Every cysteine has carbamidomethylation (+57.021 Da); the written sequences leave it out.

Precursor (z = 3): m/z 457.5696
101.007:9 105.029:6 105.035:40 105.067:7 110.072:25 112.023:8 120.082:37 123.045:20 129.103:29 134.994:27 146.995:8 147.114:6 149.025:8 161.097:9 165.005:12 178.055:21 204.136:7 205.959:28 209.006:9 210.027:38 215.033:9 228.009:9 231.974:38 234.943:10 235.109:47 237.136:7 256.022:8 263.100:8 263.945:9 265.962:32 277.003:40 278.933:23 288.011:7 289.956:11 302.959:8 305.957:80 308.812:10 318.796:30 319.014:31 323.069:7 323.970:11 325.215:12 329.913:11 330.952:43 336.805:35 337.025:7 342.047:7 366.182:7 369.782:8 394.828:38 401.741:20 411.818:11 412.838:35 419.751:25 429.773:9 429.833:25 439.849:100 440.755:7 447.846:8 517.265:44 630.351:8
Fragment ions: 110.072 Imm-H, 120.082 Imm-F, 129.103 y1-H2O, 147.114 y1, 204.136 y2, 235.109 a2, 263.100 b2, 440.755 y8^2, 517.265 y5, 630.351 y6
Leading candidate: DFEVHLLPSEGK - 0.98
Mods: none | Explained intensity: 18% | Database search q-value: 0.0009 | Organism: Trypanosoma cruzi | Measured neutral mass: 1369.687 Da

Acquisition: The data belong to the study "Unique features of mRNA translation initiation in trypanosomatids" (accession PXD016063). Species listed for the study: Leishmania tarentolae and Trypanosoma cruzi strain CL Brener. Proteins were cut into peptides with trypsin. What were the spectra measured on? Q Exactive.